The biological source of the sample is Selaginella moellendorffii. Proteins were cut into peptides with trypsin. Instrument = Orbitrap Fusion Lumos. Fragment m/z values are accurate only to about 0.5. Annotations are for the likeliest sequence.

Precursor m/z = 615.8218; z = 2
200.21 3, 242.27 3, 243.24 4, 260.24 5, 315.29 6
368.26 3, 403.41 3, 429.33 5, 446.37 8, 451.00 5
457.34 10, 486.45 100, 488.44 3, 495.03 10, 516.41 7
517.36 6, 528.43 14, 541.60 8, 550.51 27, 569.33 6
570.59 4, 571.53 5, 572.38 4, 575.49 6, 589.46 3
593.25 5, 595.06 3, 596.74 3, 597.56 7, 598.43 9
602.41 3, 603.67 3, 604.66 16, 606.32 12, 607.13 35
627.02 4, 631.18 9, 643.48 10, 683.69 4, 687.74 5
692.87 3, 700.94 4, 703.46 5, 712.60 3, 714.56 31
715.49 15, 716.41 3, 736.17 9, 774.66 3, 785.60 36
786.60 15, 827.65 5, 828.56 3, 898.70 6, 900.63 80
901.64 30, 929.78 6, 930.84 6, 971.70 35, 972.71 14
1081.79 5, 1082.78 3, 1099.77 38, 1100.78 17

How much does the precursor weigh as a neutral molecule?
The neutral mass is 1229.629 Da, from (m/z − 1.00728) × 2.

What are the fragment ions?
{"260.24": "y2", "446.37": "y4", "703.46": "y7", "774.66": "y8", "457.34": "b4", "528.43": "b5", "643.48": "b6", "714.56": "b7", "785.60": "b8", "900.63": "b9", "971.70": "b10", "1099.77": "b11", "242.27": "y2-H2O", "243.24": "y2-NH3", "1081.79": "b11-H2O", "607.13": "precursor-H2O²⁺", "715.49": "b7 iso1", "786.60": "b8 iso1", "901.64": "b9 iso1", "972.71": "b10 iso1", "1100.78": "b11 iso1"}

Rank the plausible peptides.
LPFVADAADAQI (secure)

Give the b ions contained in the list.
b4, b5, b6, b7, b8, b9, b10 and b11.

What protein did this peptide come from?
Protein TIC 20 (SELMODRAFT_58748, D8RF47), residues 158 to 169.

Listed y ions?
y2, y4, y7 and y8.